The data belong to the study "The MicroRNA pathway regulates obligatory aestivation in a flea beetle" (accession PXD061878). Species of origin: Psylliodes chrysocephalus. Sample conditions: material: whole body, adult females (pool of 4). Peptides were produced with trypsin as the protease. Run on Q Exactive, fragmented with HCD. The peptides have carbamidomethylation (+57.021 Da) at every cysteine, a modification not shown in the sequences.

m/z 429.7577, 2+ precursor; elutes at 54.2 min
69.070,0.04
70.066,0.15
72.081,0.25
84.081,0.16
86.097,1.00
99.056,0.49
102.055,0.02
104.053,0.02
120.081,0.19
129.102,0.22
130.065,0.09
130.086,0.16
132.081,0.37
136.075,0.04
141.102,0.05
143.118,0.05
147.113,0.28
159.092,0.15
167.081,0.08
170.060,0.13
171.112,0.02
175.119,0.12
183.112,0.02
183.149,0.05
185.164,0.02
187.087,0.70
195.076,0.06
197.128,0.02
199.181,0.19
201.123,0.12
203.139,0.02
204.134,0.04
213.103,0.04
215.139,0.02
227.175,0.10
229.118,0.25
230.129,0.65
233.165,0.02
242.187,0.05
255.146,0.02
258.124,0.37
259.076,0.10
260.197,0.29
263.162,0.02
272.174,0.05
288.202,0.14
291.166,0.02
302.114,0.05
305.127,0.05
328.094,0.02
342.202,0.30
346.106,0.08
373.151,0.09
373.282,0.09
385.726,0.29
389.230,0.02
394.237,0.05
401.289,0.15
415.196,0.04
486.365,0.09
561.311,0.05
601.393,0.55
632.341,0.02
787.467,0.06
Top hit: AWDLLLK
Assignment confidence: 99%
Modifications: none
Calculated mass: 857.5011 Da
Precursor error: -0.3 ppm
Bond coverage: 6 of 6
Protein: Bifunctional coenzyme A synthase (PSYICH_LOCUS5168, A0A9P0GC25)
Order not fixed by the main ion series: none
Ion assignments: 147.113: y1, 260.197: y2, 373.282: y3, 486.365: y4, 601.393: y5, 787.467: y6, 394.237: y6²⁺, 258.124: b2, 373.151: b3, 129.102: y1-H2O, 130.086: y1-NH3, 242.187: y2-H2O, 385.726: y6-NH3²⁺, 230.129: a2, 199.181: LL-CO internal, 201.123: DL-CO internal, 227.175: LL internal, 229.118: DL internal, 302.114: WD internal, 342.202: DLL internal, 415.196: WDL internal, 84.081: Imm-K-NH3, 86.097: Imm-L/I, 159.092: Imm-W